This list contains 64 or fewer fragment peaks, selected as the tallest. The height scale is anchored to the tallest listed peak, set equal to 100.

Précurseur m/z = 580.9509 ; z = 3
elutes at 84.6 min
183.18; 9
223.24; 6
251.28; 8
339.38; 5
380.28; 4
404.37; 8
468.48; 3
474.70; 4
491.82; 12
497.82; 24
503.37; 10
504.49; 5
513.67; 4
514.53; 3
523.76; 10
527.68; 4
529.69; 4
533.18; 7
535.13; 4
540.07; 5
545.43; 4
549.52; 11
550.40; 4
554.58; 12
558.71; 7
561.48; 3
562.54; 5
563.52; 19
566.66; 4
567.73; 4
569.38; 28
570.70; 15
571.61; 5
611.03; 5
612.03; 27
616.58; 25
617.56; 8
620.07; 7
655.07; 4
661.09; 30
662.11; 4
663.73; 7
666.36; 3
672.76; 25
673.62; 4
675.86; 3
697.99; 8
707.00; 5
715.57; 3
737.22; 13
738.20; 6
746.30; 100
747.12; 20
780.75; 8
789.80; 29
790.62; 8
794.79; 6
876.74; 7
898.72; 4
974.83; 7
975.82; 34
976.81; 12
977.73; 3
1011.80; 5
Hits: unidentified
Measured neutral mass: 1739.831 Da

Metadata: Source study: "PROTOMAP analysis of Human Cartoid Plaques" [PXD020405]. Source species: Homo sapiens. Sample conditions: material: carotid atherosclerotic plaque tissue; clinical group: carotid atherosclerosis; method: SDS-PAGE in-gel tryptic digest, label-free LC-MS/MS; fraction: gel band 2. Protease: trypsin. These are CID spectra. Fragments were measured at unit resolution, so match them within 0.5 m/z.